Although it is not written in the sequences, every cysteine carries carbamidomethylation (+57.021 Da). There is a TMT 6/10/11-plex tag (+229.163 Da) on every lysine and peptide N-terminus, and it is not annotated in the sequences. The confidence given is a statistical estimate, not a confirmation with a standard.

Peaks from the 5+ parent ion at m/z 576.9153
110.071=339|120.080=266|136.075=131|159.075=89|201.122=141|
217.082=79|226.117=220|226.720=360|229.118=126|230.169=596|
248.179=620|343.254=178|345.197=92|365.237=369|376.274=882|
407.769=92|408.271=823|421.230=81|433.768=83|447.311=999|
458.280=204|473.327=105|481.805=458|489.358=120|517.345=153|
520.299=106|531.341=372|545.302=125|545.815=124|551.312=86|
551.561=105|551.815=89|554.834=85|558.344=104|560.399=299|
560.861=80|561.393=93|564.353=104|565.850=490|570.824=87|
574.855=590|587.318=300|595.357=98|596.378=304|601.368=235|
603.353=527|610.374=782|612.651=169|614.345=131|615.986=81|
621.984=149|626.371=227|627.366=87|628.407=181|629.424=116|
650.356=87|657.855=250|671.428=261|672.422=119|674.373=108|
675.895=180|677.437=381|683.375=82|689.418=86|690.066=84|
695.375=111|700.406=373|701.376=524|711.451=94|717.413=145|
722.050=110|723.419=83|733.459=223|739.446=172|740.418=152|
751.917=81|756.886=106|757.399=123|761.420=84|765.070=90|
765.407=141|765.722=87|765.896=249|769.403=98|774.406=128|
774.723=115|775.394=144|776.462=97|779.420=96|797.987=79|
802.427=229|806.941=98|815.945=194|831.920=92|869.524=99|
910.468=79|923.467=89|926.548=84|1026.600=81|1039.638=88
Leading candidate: none found

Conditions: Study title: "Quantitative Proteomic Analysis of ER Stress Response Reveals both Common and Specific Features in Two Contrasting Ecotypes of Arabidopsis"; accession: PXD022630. Taxonomy: Arabidopsis thaliana. Conditions of this sample: material: whole seedlings. Digestion protease: trypsin. MS2 spectra: HCD, acquired on Q Exactive.